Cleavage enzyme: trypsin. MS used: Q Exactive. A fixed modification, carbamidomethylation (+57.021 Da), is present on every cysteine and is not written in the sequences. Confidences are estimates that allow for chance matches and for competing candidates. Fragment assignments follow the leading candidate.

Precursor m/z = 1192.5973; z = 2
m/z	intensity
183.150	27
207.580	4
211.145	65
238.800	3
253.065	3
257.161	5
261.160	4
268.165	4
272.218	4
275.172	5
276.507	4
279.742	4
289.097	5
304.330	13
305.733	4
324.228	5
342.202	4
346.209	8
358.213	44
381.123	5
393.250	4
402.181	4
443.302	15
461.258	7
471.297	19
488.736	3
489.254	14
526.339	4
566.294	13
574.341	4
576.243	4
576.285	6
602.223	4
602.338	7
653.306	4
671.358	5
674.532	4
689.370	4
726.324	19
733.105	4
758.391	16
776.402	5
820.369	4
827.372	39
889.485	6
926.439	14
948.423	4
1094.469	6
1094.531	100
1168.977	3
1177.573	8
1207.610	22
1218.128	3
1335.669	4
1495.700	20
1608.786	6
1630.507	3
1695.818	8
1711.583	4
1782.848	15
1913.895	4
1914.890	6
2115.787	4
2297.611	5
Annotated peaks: -
Peptide candidates: unidentified
Precursor neutral mass: 2383.180 Da